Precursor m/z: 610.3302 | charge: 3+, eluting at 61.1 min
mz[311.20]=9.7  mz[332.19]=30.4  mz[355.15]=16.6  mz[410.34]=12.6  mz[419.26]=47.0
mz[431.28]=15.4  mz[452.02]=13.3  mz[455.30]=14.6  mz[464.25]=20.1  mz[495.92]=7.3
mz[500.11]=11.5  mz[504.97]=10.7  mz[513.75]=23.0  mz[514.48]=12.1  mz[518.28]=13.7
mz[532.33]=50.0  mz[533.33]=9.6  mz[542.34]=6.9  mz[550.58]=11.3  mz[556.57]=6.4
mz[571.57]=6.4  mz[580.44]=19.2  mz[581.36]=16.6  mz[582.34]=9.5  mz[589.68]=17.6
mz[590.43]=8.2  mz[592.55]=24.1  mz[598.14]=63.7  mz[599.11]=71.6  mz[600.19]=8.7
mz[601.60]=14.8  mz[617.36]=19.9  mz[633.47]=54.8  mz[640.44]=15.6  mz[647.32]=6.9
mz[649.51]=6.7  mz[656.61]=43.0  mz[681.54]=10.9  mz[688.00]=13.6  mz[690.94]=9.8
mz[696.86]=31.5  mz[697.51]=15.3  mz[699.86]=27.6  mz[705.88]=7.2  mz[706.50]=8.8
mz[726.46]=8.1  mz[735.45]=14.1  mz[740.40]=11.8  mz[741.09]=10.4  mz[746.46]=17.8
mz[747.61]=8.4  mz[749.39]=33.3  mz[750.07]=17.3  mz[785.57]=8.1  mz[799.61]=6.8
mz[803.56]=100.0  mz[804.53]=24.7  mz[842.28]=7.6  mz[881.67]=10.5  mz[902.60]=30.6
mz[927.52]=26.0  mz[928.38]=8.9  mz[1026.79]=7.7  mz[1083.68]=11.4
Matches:
1. GSSQASVPNVVGLTLSNAK | firm
Modified residues: none; Monoisotopic mass: 1827.9690 Da; Matched intensity: 64%; Bond coverage: 13 of 18; Neutral mass: 1827.969 Da; Order taken from the database: G1-S3, P8-V10, N17-A18
Assigned peaks:
803.56 → y(8)
599.11 → b(13)^2+
633.47 → y(6)
532.33 → y(5)
419.26 → y(4)
656.61 → y(13)^2+
749.39 → b(16)^2+
696.86 → b(15)-18^2+
902.60 → y(9)
332.19 → y(3)
927.52 → b(10)
804.53 → y(8) isotope
513.75 → b(11)^2+
464.25 → b(10)^2+
617.36 → b(7)
746.46 → y(7)
640.44 → b(14)-18^2+
431.28 → b(5)
455.30 → b(10)-18^2+
735.45 → y(15)^2+
518.28 → b(6)
452.02 → y(9)^2+
1083.68 → b(12)
504.97 → b(11)-18^2+
533.33 → y(5) isotope
928.38 → b(10) isotope
747.61 → y(7) isotope
842.28 → b(18)^2+
705.88 → b(15)^2+
542.34 → b(12)^2+
799.61 → y(16)^2+
649.51 → b(14)^2+

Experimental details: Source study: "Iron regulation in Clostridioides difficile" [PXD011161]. Sample source (organism): Clostridioides difficile 050-P50-2011. Cells lysed by sonication in urea/thiourea/CHAPS buffer, acetone precipitation, SDS-PAGE with lanes cut into 10 slices, in-gel trypsin digestion; nanoLC (self-packed C18, 80 min acetic acid/acetonitrile gradient) on an Orbitrap Elite. Sample details: material: cells (cytoplasmic proteome); genotype: wild type; treatment: low iron; dose: 0.2 µM iron; time: exponential growth phase; medium: Clostridium difficile minimal medium (CDMM). Protein digestion was performed with trypsin. Which instrument and fragmentation? LTQ Orbitrap Elite and CID. Fragments were measured at unit resolution, so match them within 0.5 m/z.